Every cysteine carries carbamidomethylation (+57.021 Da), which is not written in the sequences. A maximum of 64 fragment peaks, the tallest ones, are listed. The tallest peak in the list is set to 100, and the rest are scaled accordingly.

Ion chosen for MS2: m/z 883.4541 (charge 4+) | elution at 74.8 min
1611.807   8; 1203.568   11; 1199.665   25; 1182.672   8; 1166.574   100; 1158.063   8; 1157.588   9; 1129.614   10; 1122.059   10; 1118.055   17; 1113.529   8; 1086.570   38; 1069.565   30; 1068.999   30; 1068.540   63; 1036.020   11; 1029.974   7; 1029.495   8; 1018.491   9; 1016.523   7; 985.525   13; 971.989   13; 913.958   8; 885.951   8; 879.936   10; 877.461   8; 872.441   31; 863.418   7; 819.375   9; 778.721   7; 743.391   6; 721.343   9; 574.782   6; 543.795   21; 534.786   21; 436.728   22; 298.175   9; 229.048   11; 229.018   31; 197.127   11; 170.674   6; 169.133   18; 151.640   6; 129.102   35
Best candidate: KLATQSNEITIPVTFESRAQLGGPEAAKSDETAA 0.90
PTMs: none
Formula: C151H248N42O55
Theoretical neutral mass: 3529.7900 Da
Precursor error: -0.8 ppm
Explained intensity: 56%
Backbone bonds with an ion: 10 of 33
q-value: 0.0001
Protein's organism: Homo sapiens
Fragment assignments: 169.13 [int. PV-CO]; 197.13 [int. PV]; 298.18 [int. PVT]; 436.73 [b8^2+]; 534.79 [b10-H2O^2+]; 543.80 [b10^2+]; 721.34 [y7]; 743.39 [b7]; 863.42 [y9]; 872.44 [b8]; 879.94 [y18^2+]; 985.53 [b9]; 1069.57 [b10-NH3]; 1086.57 [b10]; 1118.06 [y22^2+]; 1157.59 [y23-H2O^2+]; 1158.06 [y23-NH3^2+]; 1166.57 [y23^2+]; 1199.67 [b11]; 1203.57 [y13]

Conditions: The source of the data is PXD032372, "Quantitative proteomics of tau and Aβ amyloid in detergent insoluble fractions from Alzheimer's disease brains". This sample is of Homo sapiens origin. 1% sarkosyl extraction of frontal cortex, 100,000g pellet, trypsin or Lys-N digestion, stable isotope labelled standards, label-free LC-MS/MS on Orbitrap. Conditions of this sample: material: frontal cortex; clinical group: Alzheimer's disease. Protease for the digest: Lys-N. Acquired on Orbitrap Eclipse with HCD.